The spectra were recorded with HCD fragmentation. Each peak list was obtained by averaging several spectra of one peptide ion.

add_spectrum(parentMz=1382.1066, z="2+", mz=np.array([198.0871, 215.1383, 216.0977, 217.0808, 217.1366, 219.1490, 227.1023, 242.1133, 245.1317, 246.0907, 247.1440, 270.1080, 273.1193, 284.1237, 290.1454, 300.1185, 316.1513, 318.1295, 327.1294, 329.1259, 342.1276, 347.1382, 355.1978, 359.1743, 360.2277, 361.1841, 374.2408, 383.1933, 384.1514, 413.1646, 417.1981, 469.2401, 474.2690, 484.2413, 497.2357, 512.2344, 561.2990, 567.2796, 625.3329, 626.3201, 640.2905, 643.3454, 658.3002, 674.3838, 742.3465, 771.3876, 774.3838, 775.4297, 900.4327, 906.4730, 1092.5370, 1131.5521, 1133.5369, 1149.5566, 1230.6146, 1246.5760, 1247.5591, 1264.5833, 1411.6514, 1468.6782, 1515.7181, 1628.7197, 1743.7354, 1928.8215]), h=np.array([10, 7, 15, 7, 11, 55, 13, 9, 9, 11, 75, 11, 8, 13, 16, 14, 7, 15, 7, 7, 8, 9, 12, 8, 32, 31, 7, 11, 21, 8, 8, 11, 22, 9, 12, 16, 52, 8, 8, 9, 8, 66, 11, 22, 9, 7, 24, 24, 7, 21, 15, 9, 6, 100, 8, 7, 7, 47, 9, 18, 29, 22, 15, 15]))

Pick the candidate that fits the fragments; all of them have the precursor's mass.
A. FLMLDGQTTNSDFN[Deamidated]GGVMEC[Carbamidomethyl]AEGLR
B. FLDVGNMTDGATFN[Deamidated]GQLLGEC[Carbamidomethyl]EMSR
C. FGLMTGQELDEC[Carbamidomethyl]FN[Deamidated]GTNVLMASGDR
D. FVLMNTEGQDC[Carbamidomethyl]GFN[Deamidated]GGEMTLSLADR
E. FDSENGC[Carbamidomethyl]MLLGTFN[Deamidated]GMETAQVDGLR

Candidate D.

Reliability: 99%
Ions assigned:
198.0871 int. NT-H2O
215.1383 int. TL
216.0977 int. NT
217.1366 int. LM-CO
219.1490 a2
245.1317 int. LM
246.0907 int. MN
247.1440 b2
273.1193 y2-NH3
290.1454 y2
329.1259 int. MNT-H2O
347.1382 int. MNT
359.1743 int. LMN
360.2277 b3
361.1841 y3
474.2690 y4
561.2990 y5
674.3838 y6
775.4297 y7
906.4730 y8
1092.5370 y10
1131.5521 y11-H2O
1149.5566 y11
1246.5760 y12-H2O
1247.5591 y12-NH3
1264.5833 y12
1411.6514 y13
1468.6782 y14
1628.7197 y15
1743.7354 y16
1928.8215 y18